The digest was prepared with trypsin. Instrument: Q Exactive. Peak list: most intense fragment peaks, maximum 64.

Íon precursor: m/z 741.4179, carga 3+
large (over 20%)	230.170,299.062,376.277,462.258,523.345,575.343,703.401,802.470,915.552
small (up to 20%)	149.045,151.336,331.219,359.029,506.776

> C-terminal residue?
Lysine (K)

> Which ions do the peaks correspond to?
b4: 703.401
b3: 575.343
b5: 802.470
b6: 915.552
b2: 462.258
y2: 523.345
y1: 376.277
cleaved tag: 230.170
b1: 331.219

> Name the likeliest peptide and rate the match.
(+229.16)-TMIQVLPEGGETTLFK(+229.16), probability 99%

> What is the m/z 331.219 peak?
mz=331.219; ion=b1; description=the first residue (T), charge 1+